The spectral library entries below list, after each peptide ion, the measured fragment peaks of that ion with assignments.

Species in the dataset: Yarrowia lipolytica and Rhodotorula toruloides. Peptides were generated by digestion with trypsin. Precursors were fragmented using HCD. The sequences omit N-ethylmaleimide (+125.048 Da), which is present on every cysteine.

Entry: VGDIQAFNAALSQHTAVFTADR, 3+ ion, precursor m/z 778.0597
110.071(0.067) imm(H);120.080(0.115) imm(F);136.075(0.112);175.118(0.174) y1;178.323(0.161);201.123(0.166);203.102(0.188);228.134(0.121);
242.150(0.106);272.124(0.521) b3;331.198(0.127);357.215(0.306) a4;385.209(0.086) b4;506.309(0.074);509.260(0.072) y9^2+;513.270(0.071) b5;
515.229(0.100);600.300(0.080);608.311(0.069);609.304(0.170) y5;644.333(0.083);657.324(0.066);665.337(0.068);673.348(0.080) y12^2+;
708.373(0.077) y6;708.868(0.102) y13^2+;709.375(0.106) y13^2+ iso1;744.387(0.103) y14^2+;744.892(0.182) y14^2+ iso1;760.383(0.187);772.386(0.080) parent-17^3+;801.411(0.129) y15^2+;
801.912(0.237) y15^2+ iso1;874.947(0.295) y16^2+;875.447(0.518) y16^2+ iso1;880.457(0.183) y8;901.958(0.115) y17-17^2+;910.465(0.344) y17^2+;910.967(1.000);965.987(0.260) y18-17^2+;
966.483(0.430) y18-17^2+ iso1;974.498(0.185) y18^2+;974.998(0.557);984.586(0.113);1017.521(0.174) y9;1031.540(0.069);1045.493(0.075);1089.062(0.092);
1102.552(0.073);1109.063(0.066);1117.567(0.163);1145.568(0.095) y10;1199.610(0.140);1215.598(0.141) y11-17;1224.639(0.097);1232.613(0.204) y11;
1313.648(0.069);1328.686(0.144) y12-17;1345.684(0.073) y12;1346.703(0.095);1352.680(0.096);1353.685(0.304);1417.731(0.069);1453.665(0.069)
Est. probability: 99%

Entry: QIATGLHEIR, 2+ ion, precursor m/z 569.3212
110.071(0.030) imm(H);129.065(0.038);145.097(0.019) int AT-28;157.133(0.018);169.133(0.021);173.091(0.014) int AT;175.119(0.080) y1;178.324(0.016);
187.071(0.044);196.144(0.146);197.128(0.128);214.155(0.332) a2;224.139(0.089) b2-18;225.123(0.034) b2-17;242.150(0.099) b2;246.124(0.017);
247.108(0.029);264.133(0.017);277.656(0.032);288.203(0.151) y2;295.177(0.048) b3-18;296.160(0.040) b3-17;313.187(0.047) b3;334.200(0.016) y5^2+;
362.708(0.057) y6^2+;366.141(0.020);379.199(0.032);396.225(0.016) b4-18;397.208(0.030) b4-17;413.233(0.109) y7^2+;417.246(0.076) y3;436.219(0.076);
439.748(0.022) y8-18^2+;448.751(0.158) y8^2+;454.231(0.037) b5-17;461.172(0.015);505.294(0.028) y9^2+;541.365(0.063);542.801(0.019);545.295(0.053);
551.312(0.085);551.805(0.138);554.305(0.223) y4;559.782(0.186);560.317(1.000) parent-18^2+;560.811(0.950) parent-17^2+;566.327(0.015) b6-18;658.372(0.022);
659.376(0.036);667.391(0.056) y5;676.381(0.014);704.376(0.023) b7-17;724.410(0.270) y6;825.457(0.294) y7;832.431(0.033) b8-18;833.415(0.054) b8-17;
844.443(0.017);845.442(0.059);850.443(0.016) b8;878.482(0.030) y8-18;879.467(0.016) y8-17;896.494(0.831) y8;946.488(0.018);1009.575(0.043) y9
Est. probability: 99%

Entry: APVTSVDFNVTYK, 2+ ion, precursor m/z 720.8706
110.071(0.042);111.147(0.024);114.471(0.024);118.912(0.025);120.080(0.069) imm(F);121.125(0.025);121.659(0.023);129.102(0.048) y1-18;
136.075(0.152) imm(Y);141.101(0.284) a2;143.179(0.029);147.112(0.101) y1;159.304(0.031);169.096(0.365) b2;169.133(0.161) int PV-28;173.127(0.038) int VT-28;
177.220(0.032);178.321(0.156);191.192(0.034);197.127(0.119) int PV;201.122(0.044) int VT;208.962(0.035);215.138(0.054);234.804(0.034);
235.111(0.040);258.109(0.069);268.164(0.184) b3;280.164(0.058) int PVT-18;298.175(0.076) int PVT;310.175(0.082) y2;351.202(0.044) b4-18;367.912(0.055);
369.213(0.105) b4;397.210(0.073);411.223(0.151) y3;415.214(0.040);438.236(0.059) b5-18;441.765(0.070);510.292(0.091) y4;533.804(0.065);
537.297(0.053) b6-18;624.333(0.070) y5;635.818(0.061);676.342(0.142) y12-18^2+;685.354(0.226) y12^2+;702.867(0.082);711.866(0.112) parent-18^2+;713.512(0.044);
771.402(0.146) y6;818.072(0.094);818.420(0.048);842.440(0.173);886.426(0.291) y7;913.472(0.109);985.497(0.250) y8;1026.562(0.073);
1066.606(0.194);1072.528(0.455) y9;1155.558(0.044) y10-18;1173.576(1.000) y10;1272.642(0.358) y11
Est. probability: 99%

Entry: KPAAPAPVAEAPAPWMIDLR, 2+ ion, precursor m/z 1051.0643
112.305(0.032);116.782(0.307);116.792(0.140);116.838(0.092);116.846(0.072);118.937(0.026);119.724(0.031);122.246(0.025);
126.793(0.035);129.102(0.042);141.101(0.039) int PA-28;169.096(0.160) int PA;175.119(0.109) y1;178.328(0.061);226.154(0.142) b2;230.461(0.040);
240.134(0.278) int PAA;268.165(0.044) int APV;279.181(0.130) b3-18;288.203(0.670) y2;297.191(0.165) b3;323.207(0.086);368.229(0.868) b4;397.208(0.054) int PVAE;
403.227(0.041) y3;408.223(0.077) int PAAPA;468.247(0.065) int PVAEA;483.658(0.042);496.948(0.050);518.315(0.052);536.319(0.394) b6;565.297(0.052) int PAPVAE;
658.165(0.046);732.438(0.106) b8;783.408(0.127) y14^2+;803.472(0.059) b9;804.420(0.069);867.452(0.139) y16^2+;875.472(0.065);902.980(0.173) y17^2+;
930.483(0.228) y7;932.517(0.152) b10;938.486(0.075) y18^2+;987.018(0.344) y19^2+;1003.559(0.201) b11;1042.059(1.000) parent-18^2+;1063.114(0.067);1098.576(0.679) y9;
1099.565(0.085);1169.611(0.379) y10;1171.646(0.096) b13;1298.658(0.258) y11;1369.688(0.290) y12;1468.761(0.068) y13;1565.817(0.721) y14;1636.854(0.111) y15;
1733.901(0.967) y16;1804.945(0.137) y17;1805.970(0.051);1813.928(0.182) b18;1814.898(0.081);1875.976(0.104) y18
Est. probability: 99%